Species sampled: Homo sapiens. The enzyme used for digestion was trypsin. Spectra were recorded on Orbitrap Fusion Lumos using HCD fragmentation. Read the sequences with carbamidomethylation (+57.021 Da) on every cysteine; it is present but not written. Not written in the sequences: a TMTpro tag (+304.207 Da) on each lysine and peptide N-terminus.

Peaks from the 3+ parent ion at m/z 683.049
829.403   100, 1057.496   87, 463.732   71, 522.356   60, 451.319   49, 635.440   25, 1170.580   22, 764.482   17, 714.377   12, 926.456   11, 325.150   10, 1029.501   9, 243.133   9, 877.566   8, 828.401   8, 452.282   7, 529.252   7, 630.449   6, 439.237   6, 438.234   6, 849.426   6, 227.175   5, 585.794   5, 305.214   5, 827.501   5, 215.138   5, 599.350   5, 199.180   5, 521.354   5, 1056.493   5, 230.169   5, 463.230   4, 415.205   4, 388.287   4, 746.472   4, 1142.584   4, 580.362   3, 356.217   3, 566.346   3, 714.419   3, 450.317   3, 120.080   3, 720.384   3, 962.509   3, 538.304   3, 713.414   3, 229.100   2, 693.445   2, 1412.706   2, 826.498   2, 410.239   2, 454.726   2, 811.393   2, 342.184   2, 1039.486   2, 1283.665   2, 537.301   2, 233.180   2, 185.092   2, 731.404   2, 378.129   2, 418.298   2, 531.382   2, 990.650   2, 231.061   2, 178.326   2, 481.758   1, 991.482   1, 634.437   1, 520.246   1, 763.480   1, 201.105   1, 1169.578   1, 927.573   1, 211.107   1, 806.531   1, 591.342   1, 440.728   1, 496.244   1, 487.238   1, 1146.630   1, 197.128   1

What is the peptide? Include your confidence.
FFDDPMLLELAK (prob. 99%)

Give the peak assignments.
451.319 is y1 | 522.356 is y2 | 635.440 is y3 | 764.482 is y4 | 877.566 is y5 | 990.650 is y6 | 452.282 is b1 | 599.350 is b2 | 714.377 is b3 | 829.403 is b4 | 926.456 is b5 | 1057.496 is b6 | 1170.580 is b7 | 1283.665 is b8 | 1412.706 is b9 | 746.472 is y4-H2O | 811.393 is b4-H2O | 1039.486 is b6-H2O | 1029.501 is a6 | 1142.584 is a7 | 199.180 is internal LL-CO | 201.105 is internal PM-CO | 215.138 is internal LE-CO | 227.175 is internal LL | 229.100 is internal PM | 231.061 is internal DD | 243.133 is internal LE | 342.184 is internal PML | 356.217 is internal LLE | 378.129 is internal FDD | 120.080 is Imm-F | 305.214 is whole tag

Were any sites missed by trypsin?
No site was missed.